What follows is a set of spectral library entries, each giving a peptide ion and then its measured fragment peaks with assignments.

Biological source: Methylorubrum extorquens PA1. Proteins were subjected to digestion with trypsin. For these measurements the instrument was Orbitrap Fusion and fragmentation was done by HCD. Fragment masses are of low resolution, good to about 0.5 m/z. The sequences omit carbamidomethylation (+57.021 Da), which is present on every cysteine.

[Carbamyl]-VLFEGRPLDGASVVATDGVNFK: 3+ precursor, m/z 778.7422
[
• 115.27 Th, 503 a1
• 120.11 Th, 196 F immonium
• 129.22 Th, 229
• 131.46 Th, 220
• 143.08 Th, 697 b1
• 159.13 Th, 194
• 171.22 Th, 190
• 183.12 Th, 212
• 201.10 Th, 180
• 229.18 Th, 218
• 254.18 Th, 197 y4++
• 256.15 Th, 843 b2
• 276.04 Th, 220
• 286.26 Th, 204
• 299.52 Th, 183
• 300.14 Th, 316
• 331.11 Th, 175
• 362.02 Th, 219
• 392.02 Th, 215
• 408.21 Th, 206 y3
• 419.14 Th, 178
• 434.12 Th, 339
• 437.77 Th, 204
• 472.82 Th, 292
• 475.11 Th, 197
• 479.81 Th, 238
• 481.44 Th, 208
• 485.40 Th, 661
• 497.97 Th, 439
• 512.28 Th, 186
• 514.45 Th, 360
• 516.45 Th, 364
• 523.39 Th, 334
• 528.90 Th, 331
• 533.51 Th, 268
• 536.00 Th, 228 b9++
• 544.65 Th, 176
• 556.34 Th, 276
• 558.77 Th, 272
• 564.33 Th, 608 y5
• 565.08 Th, 383
• 601.16 Th, 244
• 608.47 Th, 184
• 613.31 Th, 284
• 615.47 Th, 193
• 629.89 Th, 263
• 634.96 Th, 343
• 648.70 Th, 226
• 657.62 Th, 205
• 661.69 Th, 178
• 667.48 Th, 503
• 679.29 Th, 547 y6
• 680.29 Th, 225 y6 isotope
• 684.34 Th, 392
• 699.03 Th, 230
• 722.43 Th, 199
• 730.43 Th, 270
• 731.54 Th, 223
• 732.40 Th, 304
• 734.56 Th, 237
• 742.48 Th, 175 b14++
• 745.88 Th, 774
• 750.05 Th, 185
• 759.64 Th, 287
• 761.00 Th, 205
• 773.11 Th, 243 precursor-H2O+++
• 781.45 Th, 610
• 816.55 Th, 276
• 820.14 Th, 292
• 834.30 Th, 395
• 851.50 Th, 897 y8
• 852.55 Th, 784
• 871.65 Th, 450
• 873.75 Th, 177 y17++
• 913.56 Th, 176
• 924.45 Th, 197
• 934.39 Th, 209
• 950.63 Th, 999 y9
• 951.54 Th, 240 y9 isotope
• 952.70 Th, 312
• 957.54 Th, 183
• 958.67 Th, 290
• 965.38 Th, 246
• 967.09 Th, 190
• 974.43 Th, 208
• 979.59 Th, 210
• 996.94 Th, 260
• 1012.75 Th, 188
• 1031.69 Th, 495
• 1040.52 Th, 597 y20++
• 1041.17 Th, 300
• 1056.61 Th, 180
• 1070.98 Th, 214
• 1088.37 Th, 217
• 1127.54 Th, 276 b10
• 1179.44 Th, 254
• 1220.62 Th, 247
• 1267.67 Th, 272
• 1268.62 Th, 631
• 1337.71 Th, 185
]
How sure: 85%

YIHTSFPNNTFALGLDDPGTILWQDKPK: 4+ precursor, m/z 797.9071
[
• 120.22 Th, 282 F immonium
• 130.03 Th, 97
• 136.30 Th, 146
• 171.26 Th, 91
• 173.15 Th, 88
• 184.12 Th, 101
• 200.89 Th, 109
• 244.05 Th, 111 y2
• 277.13 Th, 80 b2
• 323.31 Th, 103
• 344.04 Th, 78
• 372.18 Th, 142 y3
• 399.10 Th, 106
• 401.04 Th, 139
• 413.40 Th, 129
• 427.32 Th, 96
• 432.44 Th, 90
• 487.39 Th, 109 y4
• 501.08 Th, 86
• 506.84 Th, 145
• 515.22 Th, 208 b4
• 528.78 Th, 88
• 530.42 Th, 87
• 537.80 Th, 114 b9++
• 541.13 Th, 93
• 543.54 Th, 152
• 556.76 Th, 180
• 565.87 Th, 140
• 574.29 Th, 80 a5
• 579.44 Th, 176
• 580.24 Th, 96
• 588.47 Th, 345 b10++
• 593.59 Th, 89
• 596.53 Th, 109
• 602.14 Th, 153 b5
• 616.17 Th, 79
• 624.35 Th, 131
• 630.45 Th, 135
• 631.44 Th, 167
• 633.14 Th, 173
• 641.93 Th, 560 y11++
• 642.55 Th, 108
• 643.21 Th, 157
• 653.14 Th, 199
• 656.99 Th, 124
• 666.41 Th, 110
• 680.09 Th, 222
• 680.85 Th, 79
• 684.44 Th, 131
• 688.88 Th, 229
• 693.03 Th, 120
• 695.61 Th, 126
• 700.37 Th, 170
• 709.32 Th, 139
• 722.52 Th, 87
• 723.53 Th, 125
• 731.35 Th, 202 b6-H2O
• 749.29 Th, 183 b6
• 752.56 Th, 104
• 756.69 Th, 111
• 758.45 Th, 88
• 772.52 Th, 111
• 782.64 Th, 132 b14++
• 801.27 Th, 243 y6
• 812.46 Th, 93
• 813.19 Th, 80 y14++
• 813.97 Th, 182
• 833.38 Th, 278
• 842.26 Th, 999 y15++
• 843.22 Th, 385
• 871.51 Th, 154
• 875.52 Th, 85
• 898.88 Th, 235
• 899.78 Th, 172
• 911.80 Th, 112
• 914.39 Th, 174 y7
• 915.54 Th, 82 y7 isotope
• 931.85 Th, 110
• 933.89 Th, 391 y17++
• 934.65 Th, 126
• 940.13 Th, 101
• 946.45 Th, 148
• 950.96 Th, 143
• 953.74 Th, 88
• 961.98 Th, 79
• 971.85 Th, 254
• 976.71 Th, 133
• 988.18 Th, 140
• 993.43 Th, 81
• 997.75 Th, 90
• 1003.95 Th, 86
• 1008.24 Th, 175
• 1039.46 Th, 114
• 1043.67 Th, 81
• 1051.02 Th, 81
• 1058.77 Th, 147
• 1068.44 Th, 88
• 1128.55 Th, 162 y9
• 1276.28 Th, 99
• 1282.86 Th, 423 y11
]
How sure: 99%

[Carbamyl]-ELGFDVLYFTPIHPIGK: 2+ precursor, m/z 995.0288
[
• 120.09 Th, 270 F immonium
• 173.12 Th, 355 b1
• 175.13 Th, 215
• 204.20 Th, 289 y2
• 211.24 Th, 177
• 217.13 Th, 242
• 226.02 Th, 212
• 227.28 Th, 168
• 228.22 Th, 212
• 245.01 Th, 289
• 270.15 Th, 207
• 286.09 Th, 664 b2
• 298.14 Th, 337
• 319.30 Th, 205
• 319.95 Th, 162
• 325.93 Th, 223
• 343.06 Th, 999 b3
• 348.21 Th, 188
• 368.99 Th, 333
• 382.22 Th, 203
• 390.28 Th, 168
• 397.55 Th, 462
• 414.16 Th, 796 y4
• 423.31 Th, 182
• 433.19 Th, 862
• 434.08 Th, 224
• 437.52 Th, 440
• 486.20 Th, 233
• 492.24 Th, 309
• 497.46 Th, 202
• 498.66 Th, 442
• 514.24 Th, 185
• 525.38 Th, 162
• 538.95 Th, 273
• 584.41 Th, 320
• 593.84 Th, 321
• 605.17 Th, 929 b5
• 639.44 Th, 261
• 665.44 Th, 330
• 674.61 Th, 169
• 677.26 Th, 179
• 682.13 Th, 442
• 685.87 Th, 343
• 694.52 Th, 257
• 704.34 Th, 332 b6
• 727.71 Th, 221
• 731.90 Th, 359
• 737.50 Th, 167
• 743.96 Th, 588
• 755.09 Th, 364
• 759.71 Th, 283
• 761.58 Th, 603 y7
• 764.52 Th, 267
• 768.58 Th, 199
• 774.34 Th, 219
• 784.46 Th, 185
• 817.46 Th, 262 b7
• 823.37 Th, 197
• 824.05 Th, 205 y14++
• 829.59 Th, 260
• 830.63 Th, 264
• 847.74 Th, 322
• 859.20 Th, 399
• 862.27 Th, 730 y8
• 870.50 Th, 351
• 898.87 Th, 433
• 901.36 Th, 184
• 911.99 Th, 631
• 964.41 Th, 364
• 971.82 Th, 604
• 974.72 Th, 512
• 977.96 Th, 317
• 980.18 Th, 596
• 982.36 Th, 510
• 987.66 Th, 191
• 988.51 Th, 239
• 989.37 Th, 374
• 990.73 Th, 491
• 1009.64 Th, 503 y9
• 1010.55 Th, 173 y9 isotope
• 1055.49 Th, 264
• 1056.56 Th, 296
• 1072.27 Th, 183
• 1092.19 Th, 428
• 1114.31 Th, 305
• 1122.38 Th, 263
• 1124.88 Th, 187
• 1127.59 Th, 361 b9
• 1149.64 Th, 358
• 1152.65 Th, 233
• 1157.55 Th, 170
• 1172.80 Th, 735 y10
• 1173.77 Th, 397 y10 isotope
• 1221.42 Th, 179
• 1233.78 Th, 527
• 1245.82 Th, 185
• 1270.10 Th, 249
• 1285.86 Th, 509 y11
• 1342.68 Th, 225
• 1477.00 Th, 209
]
How sure: 90%